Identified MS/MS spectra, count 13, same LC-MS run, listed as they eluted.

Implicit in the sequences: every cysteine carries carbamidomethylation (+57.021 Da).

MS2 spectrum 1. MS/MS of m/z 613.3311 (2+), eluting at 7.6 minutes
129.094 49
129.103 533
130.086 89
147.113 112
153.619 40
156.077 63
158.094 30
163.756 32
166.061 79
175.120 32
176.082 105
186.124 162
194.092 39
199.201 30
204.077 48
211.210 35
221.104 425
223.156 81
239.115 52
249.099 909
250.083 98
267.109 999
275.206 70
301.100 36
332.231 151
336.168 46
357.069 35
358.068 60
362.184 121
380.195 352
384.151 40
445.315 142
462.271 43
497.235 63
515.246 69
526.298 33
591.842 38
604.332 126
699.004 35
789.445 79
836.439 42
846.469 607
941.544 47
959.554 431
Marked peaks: 147.113 = y1 +K; 275.206 = y2 +K; 332.231 = y3 +G; 445.315 = y4 +L; 789.445 = y8; 846.469 = y9 +G; 959.554 = y10 +I; 267.109 = b2 +EH; 380.195 = b3 +I; 129.103 = y1-H2O; 130.086 = y1-NH3; 941.544 = y10-H2O; 249.099 = b2-H2O; 362.184 = b3-H2O; 239.115 = a2; 604.332 = prec-H2O^2; 186.124 = internal-GK
Proposed peptide: EHIGGGTELGKK, 99%

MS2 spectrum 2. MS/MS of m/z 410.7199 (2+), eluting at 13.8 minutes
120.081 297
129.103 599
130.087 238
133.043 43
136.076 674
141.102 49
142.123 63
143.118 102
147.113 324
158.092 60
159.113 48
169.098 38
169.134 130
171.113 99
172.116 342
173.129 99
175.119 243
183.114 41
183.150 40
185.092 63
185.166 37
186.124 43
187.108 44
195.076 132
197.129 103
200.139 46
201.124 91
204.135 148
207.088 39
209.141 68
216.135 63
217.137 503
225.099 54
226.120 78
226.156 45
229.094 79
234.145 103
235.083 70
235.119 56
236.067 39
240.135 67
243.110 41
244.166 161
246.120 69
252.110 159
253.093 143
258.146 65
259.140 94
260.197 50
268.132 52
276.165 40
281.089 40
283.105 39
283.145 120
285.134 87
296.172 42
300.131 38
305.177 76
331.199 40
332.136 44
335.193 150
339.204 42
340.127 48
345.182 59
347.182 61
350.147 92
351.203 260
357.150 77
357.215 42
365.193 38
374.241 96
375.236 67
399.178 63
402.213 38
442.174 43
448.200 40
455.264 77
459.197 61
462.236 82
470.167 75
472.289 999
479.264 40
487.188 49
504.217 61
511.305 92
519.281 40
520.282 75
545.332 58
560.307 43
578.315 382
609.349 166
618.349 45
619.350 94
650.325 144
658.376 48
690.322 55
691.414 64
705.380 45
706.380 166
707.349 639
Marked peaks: 147.113 = y1 +K; 204.135 = y2 +G; 351.203 = y3 +F; 479.264 = y4 +Q; 240.135 = y4^2; 650.325 = y6 +GN; 707.349 = y7 +G; 171.113 = b2 +IG; 129.103 = y1-H2O; 130.087 = y1-NH3; 186.124 = y2-H2O; 187.108 = y2-NH3; 462.236 = y4-NH3; 690.322 = y7-NH3; 143.118 = a2; 200.139 = a3; 229.094 = internal-GGN; 300.131 = internal-GNQ; 357.150 = internal-GGNQ; 120.081 = Imm-F
Proposed peptide: IGGNQFGK, 99%

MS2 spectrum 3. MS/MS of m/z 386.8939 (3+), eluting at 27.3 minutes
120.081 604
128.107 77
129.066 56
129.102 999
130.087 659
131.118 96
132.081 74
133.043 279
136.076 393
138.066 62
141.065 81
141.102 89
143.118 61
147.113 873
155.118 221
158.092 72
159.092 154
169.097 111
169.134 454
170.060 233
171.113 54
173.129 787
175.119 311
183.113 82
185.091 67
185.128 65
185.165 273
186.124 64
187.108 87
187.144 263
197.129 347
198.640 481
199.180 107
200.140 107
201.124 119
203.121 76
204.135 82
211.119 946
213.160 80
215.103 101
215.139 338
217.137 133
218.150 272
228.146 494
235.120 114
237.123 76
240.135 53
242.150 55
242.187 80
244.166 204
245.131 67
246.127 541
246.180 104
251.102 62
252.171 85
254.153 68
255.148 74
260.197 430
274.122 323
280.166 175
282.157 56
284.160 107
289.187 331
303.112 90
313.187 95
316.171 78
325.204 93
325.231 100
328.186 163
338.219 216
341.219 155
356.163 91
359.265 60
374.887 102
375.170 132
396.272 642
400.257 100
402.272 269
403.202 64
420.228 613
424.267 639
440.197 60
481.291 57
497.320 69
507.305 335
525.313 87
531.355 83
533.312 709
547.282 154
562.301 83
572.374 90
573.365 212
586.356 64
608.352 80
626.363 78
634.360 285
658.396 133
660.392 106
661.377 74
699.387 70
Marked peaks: 147.113 = y1 +K; 260.197 = y2 +I; 420.228 = y3 +C; 533.312 = y4 +L; 634.360 = y5 +T; 228.146 = b2 +AR; 424.267 = b4 +PV; 525.313 = b5 +T; 626.363 = b6 +T; 129.102 = y1-H2O; 130.087 = y1-NH3; 242.187 = y2-H2O; 403.202 = y3-NH3; 211.119 = b2-NH3; 507.305 = b5-H2O; 254.153 = b5-H2O^2; 608.352 = b6-H2O; 396.272 = a4; 497.320 = a5; 375.170 = internal-TLC; 133.043 = Imm-C(cam)
Proposed peptide: ARPVTTLCIK, 99%

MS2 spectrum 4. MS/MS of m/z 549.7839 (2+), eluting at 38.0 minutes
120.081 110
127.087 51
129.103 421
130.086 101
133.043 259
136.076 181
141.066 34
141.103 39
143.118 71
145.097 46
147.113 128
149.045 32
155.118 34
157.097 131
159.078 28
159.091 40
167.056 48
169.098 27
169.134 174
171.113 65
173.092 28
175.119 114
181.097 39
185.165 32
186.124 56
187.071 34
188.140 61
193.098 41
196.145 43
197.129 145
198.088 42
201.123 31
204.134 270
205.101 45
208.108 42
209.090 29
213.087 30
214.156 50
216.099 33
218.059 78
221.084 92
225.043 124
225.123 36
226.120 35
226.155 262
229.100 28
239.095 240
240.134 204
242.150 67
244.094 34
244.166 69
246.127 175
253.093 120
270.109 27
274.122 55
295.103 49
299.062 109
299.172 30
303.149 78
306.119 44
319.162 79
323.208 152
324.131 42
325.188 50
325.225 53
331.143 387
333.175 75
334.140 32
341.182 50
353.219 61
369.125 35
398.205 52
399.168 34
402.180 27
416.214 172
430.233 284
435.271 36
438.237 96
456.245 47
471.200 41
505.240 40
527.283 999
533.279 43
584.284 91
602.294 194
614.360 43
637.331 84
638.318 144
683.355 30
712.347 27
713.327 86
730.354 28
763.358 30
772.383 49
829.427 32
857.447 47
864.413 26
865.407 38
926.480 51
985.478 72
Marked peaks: 147.113 = y1 +K; 204.134 = y2 +G; 319.162 = y3 +D; 416.214 = y4 +P; 253.093 = b2 +HD; 324.131 = b3 +A; 471.200 = b4 +F; 584.284 = b5 +L; 683.355 = b6 +V; 129.103 = y1-H2O; 130.086 = y1-NH3; 186.124 = y2-H2O; 398.205 = y4-H2O; 306.119 = b3-H2O; 333.175 = b6-H2O^2; 120.081 = Imm-F
Proposed peptide: HDAFLVPDGK, 90%

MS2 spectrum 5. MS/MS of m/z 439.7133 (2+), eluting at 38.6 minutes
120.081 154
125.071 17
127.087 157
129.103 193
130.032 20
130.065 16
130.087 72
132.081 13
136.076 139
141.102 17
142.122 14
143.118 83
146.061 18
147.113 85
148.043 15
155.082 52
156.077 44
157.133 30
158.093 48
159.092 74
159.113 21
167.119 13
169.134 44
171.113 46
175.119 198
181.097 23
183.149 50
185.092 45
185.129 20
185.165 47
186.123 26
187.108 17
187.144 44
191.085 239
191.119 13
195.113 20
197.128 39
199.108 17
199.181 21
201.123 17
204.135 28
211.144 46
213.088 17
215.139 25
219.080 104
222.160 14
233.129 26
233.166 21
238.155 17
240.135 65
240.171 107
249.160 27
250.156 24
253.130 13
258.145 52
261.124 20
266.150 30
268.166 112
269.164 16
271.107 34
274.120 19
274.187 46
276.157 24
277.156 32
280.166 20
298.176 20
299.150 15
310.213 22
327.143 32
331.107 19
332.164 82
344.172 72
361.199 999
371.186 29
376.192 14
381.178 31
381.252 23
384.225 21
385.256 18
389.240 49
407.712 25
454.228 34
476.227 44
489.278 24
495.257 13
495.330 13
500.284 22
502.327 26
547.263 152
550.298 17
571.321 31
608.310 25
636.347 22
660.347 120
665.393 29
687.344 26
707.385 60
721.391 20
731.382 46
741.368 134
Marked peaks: 175.119 = y1 +R; 361.199 = y2 +W; 476.227 = y3 +D; 547.263 = y4 +A; 660.347 = y5 +I; 731.382 = y6 +A; 219.080 = b2 +M[Oxidation]A; 332.164 = b3 +I; 158.093 = y1-NH3; 344.172 = y2-NH3; 155.082 = b2-CH4SO; 268.166 = b3-CH4SO; 454.228 = b5-CH4SO; 191.085 = a2; 407.712 = prec-CH4SO^2; 159.092 = Imm-W
Proposed peptide: M[Oxidation]AIADWR, 99%

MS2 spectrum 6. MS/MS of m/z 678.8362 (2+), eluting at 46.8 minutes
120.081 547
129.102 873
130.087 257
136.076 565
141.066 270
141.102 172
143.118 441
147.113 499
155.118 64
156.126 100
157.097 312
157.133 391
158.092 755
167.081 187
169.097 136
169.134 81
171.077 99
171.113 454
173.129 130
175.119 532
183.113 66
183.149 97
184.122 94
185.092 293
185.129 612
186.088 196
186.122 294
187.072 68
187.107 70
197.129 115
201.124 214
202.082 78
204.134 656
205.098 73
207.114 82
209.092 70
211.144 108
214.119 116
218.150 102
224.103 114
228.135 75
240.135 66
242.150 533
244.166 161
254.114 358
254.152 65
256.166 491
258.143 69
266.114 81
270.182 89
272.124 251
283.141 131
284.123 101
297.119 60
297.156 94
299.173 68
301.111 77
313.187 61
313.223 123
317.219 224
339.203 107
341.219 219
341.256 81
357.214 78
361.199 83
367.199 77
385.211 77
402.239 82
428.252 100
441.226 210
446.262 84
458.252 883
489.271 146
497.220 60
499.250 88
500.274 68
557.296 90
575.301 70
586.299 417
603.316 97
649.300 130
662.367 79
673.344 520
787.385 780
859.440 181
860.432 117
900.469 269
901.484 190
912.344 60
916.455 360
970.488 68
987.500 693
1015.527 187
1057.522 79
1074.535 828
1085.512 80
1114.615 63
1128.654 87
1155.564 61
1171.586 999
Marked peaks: 175.119 = y1 +R; 361.199 = y2 +W; 458.252 = y3 +P; 673.344 = y5 +SQ; 787.385 = y6 +N; 900.469 = y7 +L; 987.500 = y8 +S; 1074.535 = y9 +S; 1171.586 = y10 +P; 186.088 = b2 +NA; 283.141 = b3 +P; 441.226 = y3-NH3; 266.114 = b3-NH3; 158.092 = a2; 254.114 = internal-PSS-H2O; 272.124 = internal-PSS; 385.211 = internal-PSSL; 499.250 = internal-PSSLN
Proposed peptide: NAPSSLNSQPWR, 99%

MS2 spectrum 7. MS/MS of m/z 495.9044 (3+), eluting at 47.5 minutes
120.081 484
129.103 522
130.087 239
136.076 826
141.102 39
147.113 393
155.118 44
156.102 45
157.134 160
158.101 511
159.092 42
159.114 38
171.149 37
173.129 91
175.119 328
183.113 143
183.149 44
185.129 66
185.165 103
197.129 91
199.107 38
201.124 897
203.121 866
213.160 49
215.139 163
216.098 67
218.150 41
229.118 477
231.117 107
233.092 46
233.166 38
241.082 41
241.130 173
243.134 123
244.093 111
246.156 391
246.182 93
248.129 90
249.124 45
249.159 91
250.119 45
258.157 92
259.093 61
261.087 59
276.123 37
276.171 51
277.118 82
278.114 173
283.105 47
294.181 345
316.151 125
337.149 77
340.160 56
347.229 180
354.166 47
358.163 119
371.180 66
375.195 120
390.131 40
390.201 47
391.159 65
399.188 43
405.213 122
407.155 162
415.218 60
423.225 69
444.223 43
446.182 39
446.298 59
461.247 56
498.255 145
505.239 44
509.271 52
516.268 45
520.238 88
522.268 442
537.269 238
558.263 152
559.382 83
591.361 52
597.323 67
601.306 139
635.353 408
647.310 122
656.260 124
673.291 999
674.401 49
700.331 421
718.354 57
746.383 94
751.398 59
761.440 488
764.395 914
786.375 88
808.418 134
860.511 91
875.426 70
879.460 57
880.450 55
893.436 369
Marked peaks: 147.113 = y1 +K; 294.181 = y2 +F; 423.225 = y3 +E; 537.269 = y4 +N; 700.331 = y5 +Y; 258.157 = b2 +TR; 444.223 = b4 +EG; 558.263 = b5 +N; 673.291 = b6 +D; 337.149 = b6^2; 786.375 = b7 +L; 129.103 = y1-H2O; 130.087 = y1-NH3; 276.171 = y2-H2O; 405.213 = y3-H2O; 520.238 = y4-NH3; 241.130 = b2-NH3; 656.260 = b6-NH3; 391.159 = internal-NEF; 407.155 = internal-YNE; 120.081 = Imm-F; 136.076 = Imm-Y
Proposed peptide: TREGNDLYNEFK, 99%

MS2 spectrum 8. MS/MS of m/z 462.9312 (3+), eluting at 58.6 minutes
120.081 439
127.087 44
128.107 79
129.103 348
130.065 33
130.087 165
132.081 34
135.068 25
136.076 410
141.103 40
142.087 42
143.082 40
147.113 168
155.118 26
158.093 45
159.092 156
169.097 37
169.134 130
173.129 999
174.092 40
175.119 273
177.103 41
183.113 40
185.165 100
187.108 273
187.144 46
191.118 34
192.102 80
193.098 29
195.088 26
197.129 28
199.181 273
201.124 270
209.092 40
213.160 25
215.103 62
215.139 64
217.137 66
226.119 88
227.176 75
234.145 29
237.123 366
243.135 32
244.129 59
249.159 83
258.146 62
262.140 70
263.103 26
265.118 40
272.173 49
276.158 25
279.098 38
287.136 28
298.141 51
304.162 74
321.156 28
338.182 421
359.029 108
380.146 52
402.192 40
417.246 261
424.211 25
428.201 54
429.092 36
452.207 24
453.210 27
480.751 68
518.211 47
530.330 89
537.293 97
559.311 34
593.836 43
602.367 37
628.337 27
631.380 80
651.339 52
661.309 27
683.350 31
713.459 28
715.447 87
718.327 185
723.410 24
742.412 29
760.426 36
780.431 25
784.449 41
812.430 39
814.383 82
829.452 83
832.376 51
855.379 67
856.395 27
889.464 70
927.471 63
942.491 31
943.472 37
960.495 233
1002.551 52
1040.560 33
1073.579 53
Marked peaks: 147.113 = y1 +K; 262.140 = y2 +D; 559.311 = y5 +PSL; 829.452 = y7 +NR; 960.495 = y8 +M; 480.751 = y8^2; 1073.579 = y9 +I; 537.293 = y9^2; 593.836 = y10^2 +I; 201.124 = b2 +SL; 129.103 = y1-H2O; 130.087 = y1-NH3; 244.129 = y2-H2O; 812.430 = y7-NH3; 942.491 = y8-H2O; 943.472 = y8-NH3; 183.113 = b2-H2O; 173.129 = a2; 402.192 = internal-MNR
Proposed peptide: SLIIMNRPSLDK, 99%
Further peaks fit a co-eluting peptide: AADKLEETILER (3+), giving 143.082 = b2; 175.119 = y1; 304.162 = y2; 417.246 = y3; 530.330 = y4; 631.380 = y5; 760.426 = y6; 889.464 = y7; 1002.551 = y8

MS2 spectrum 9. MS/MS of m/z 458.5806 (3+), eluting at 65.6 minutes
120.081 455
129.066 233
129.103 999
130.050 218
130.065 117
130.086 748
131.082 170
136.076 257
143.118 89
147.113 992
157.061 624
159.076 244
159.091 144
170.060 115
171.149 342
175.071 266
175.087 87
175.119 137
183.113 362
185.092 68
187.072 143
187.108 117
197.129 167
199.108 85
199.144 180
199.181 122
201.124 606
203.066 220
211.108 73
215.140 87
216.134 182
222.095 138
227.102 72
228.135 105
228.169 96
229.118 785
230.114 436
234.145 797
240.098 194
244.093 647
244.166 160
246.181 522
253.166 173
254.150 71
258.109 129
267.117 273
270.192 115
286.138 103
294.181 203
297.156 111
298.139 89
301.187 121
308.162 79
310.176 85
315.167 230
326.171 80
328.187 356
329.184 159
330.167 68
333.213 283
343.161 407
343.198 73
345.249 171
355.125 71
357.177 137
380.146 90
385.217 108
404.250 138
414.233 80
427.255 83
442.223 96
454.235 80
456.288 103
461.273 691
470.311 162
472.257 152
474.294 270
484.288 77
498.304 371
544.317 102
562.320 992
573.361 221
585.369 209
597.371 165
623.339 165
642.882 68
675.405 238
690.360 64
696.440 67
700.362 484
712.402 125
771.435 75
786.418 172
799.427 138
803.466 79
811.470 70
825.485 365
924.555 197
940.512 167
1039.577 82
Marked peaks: 147.113 = y1 +K; 234.145 = y2 +S; 333.213 = y3 +V; 404.250 = y4 +A; 461.273 = y5 +G; 562.320 = y6 +T; 675.405 = y7 +I; 803.466 = y8 +Q; 244.093 = b3 +GGE; 343.161 = b4 +V; 129.103 = y1-H2O; 130.086 = y1-NH3; 216.134 = y2-H2O; 315.167 = a4; 228.135 = internal-GAV; 230.114 = internal-TGA; 286.138 = internal-GEV; 310.176 = internal-EVV-H2O; 328.187 = internal-EVV; 329.184 = internal-TGAV; 343.198 = internal-QIT; 357.177 = internal-VEQ
Proposed peptide: GGEVVEQITGAVSK, 99%

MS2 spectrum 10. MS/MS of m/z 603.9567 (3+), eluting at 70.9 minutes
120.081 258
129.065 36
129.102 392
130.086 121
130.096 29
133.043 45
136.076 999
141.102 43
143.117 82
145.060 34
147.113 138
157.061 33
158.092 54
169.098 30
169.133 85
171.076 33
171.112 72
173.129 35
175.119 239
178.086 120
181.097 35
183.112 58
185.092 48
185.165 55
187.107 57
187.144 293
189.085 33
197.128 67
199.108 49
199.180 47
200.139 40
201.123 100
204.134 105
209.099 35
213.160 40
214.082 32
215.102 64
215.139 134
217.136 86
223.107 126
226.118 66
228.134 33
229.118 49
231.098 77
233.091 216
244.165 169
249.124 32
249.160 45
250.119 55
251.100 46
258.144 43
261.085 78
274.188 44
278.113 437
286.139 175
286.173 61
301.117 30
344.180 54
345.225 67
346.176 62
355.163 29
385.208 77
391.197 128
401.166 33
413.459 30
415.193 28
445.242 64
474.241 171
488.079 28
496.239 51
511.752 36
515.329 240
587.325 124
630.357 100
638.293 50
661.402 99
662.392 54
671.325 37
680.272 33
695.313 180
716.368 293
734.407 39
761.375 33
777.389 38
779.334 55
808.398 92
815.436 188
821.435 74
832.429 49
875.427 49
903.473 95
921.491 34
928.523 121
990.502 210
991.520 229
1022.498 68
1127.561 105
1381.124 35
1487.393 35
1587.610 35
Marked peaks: 175.119 = y1 +R; 274.188 = y2 +V; 345.225 = y3 +A; 515.329 = y5 +GI; 630.357 = y6 +D; 832.429 = y8 +AM; 903.473 = y9 +A; 990.502 = y10 +S; 1127.561 = y11 +H; 251.100 = b2 +YS; 158.092 = y1-NH3; 233.091 = b2-H2O; 223.107 = a2; 286.139 = internal-SPT; 346.176 = internal-PTF; 120.081 = Imm-F; 136.076 = Imm-Y
Proposed peptide: YSSPTFHSAAMDGIAVR, 98%

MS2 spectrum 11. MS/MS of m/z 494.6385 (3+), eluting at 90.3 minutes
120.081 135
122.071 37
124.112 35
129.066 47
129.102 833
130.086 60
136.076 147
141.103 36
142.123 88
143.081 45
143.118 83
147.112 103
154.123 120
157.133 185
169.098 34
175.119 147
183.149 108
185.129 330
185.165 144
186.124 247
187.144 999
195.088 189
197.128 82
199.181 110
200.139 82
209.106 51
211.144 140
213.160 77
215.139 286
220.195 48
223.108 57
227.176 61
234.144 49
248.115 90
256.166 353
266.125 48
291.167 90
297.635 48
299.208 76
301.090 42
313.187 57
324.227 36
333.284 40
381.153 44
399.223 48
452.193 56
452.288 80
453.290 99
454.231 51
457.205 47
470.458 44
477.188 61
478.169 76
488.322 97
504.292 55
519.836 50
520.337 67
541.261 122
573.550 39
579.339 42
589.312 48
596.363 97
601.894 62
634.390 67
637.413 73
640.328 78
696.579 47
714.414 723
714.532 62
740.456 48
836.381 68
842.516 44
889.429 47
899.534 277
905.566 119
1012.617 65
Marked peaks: 175.119 = y1 +R; 488.322 = y4 +SLI; 714.414 = y6 +PE; 842.516 = y7 +K; 899.534 = y8 +G; 1012.617 = y9 +L; 634.390 = y12^2 +LAA; 215.139 = b2 +TI; 197.128 = b2-H2O; 452.288 = b5-H2O; 187.144 = a2; 256.166 = internal-LAA; 299.208 = internal-LGK; 313.187 = internal-AALG
Proposed peptide: TILAALGKPESLIR, 90%

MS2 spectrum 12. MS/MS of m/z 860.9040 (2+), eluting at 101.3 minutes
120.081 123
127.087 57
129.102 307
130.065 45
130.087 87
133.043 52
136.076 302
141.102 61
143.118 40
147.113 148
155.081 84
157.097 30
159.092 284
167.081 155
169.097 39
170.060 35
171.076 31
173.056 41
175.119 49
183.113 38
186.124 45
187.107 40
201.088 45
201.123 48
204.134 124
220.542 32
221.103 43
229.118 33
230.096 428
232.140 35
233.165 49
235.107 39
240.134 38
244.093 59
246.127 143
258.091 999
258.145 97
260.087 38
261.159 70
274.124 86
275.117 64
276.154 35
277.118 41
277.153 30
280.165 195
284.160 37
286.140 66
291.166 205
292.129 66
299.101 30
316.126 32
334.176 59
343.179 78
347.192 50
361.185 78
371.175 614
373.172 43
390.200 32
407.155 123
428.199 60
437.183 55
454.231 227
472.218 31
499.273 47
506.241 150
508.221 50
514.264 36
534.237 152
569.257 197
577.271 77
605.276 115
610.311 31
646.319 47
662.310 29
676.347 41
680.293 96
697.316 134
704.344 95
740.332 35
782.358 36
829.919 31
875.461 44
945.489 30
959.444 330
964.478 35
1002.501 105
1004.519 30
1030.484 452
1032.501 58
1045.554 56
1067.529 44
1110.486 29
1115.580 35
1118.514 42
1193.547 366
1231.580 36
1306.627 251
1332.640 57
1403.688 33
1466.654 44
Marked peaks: 147.113 = y1 +K; 204.134 = y2 +G; 291.166 = y3 +S; 454.231 = y4 +Y; 569.257 = y5 +D; 697.316 = y6 +Q; 959.444 = y8 +VY; 1030.484 = y9 +A; 1193.547 = y10 +Y; 1306.627 = y11 +L; 1466.654 = y12 +C; 782.358 = y13^2 +P; 157.097 = b2 +GV; 130.087 = y1-NH3; 186.124 = y2-H2O; 187.107 = y2-NH3; 680.293 = y6-NH3; 129.102 = a2; 334.176 = internal-YAV; 371.175 = internal-PCL; 407.155 = internal-YQD; 437.183 = internal-CLY; 508.221 = internal-CLYA; 534.237 = internal-PCLY; 605.276 = internal-PCLYA; 704.344 = internal-PCLYAV; 133.043 = Imm-C(cam); 136.076 = Imm-Y
Proposed peptide: GVPCLYAVYQDYSGK at M+1, 90%

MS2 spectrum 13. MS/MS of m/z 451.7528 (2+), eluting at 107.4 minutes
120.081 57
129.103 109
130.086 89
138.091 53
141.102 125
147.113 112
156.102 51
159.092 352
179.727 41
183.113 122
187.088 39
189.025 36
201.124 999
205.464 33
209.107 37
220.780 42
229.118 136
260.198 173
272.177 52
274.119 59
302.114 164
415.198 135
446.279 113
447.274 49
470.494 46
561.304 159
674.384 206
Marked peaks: 147.113 = y1 +K; 260.198 = y2 +L; 446.279 = y3 +W; 561.304 = y4 +D; 674.384 = y5 +L; 229.118 = b2 +EV; 129.103 = y1-H2O; 130.086 = y1-NH3; 201.124 = a2; 274.119 = internal-DW-CO; 302.114 = internal-DW; 415.198 = internal-LDW; 159.092 = Imm-W
Proposed peptide: EVLDWLK, 90%

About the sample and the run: The peptides result from digestion with trypsin. Tandem mass spectra were obtained on Q Exactive by means of HCD fragmentation.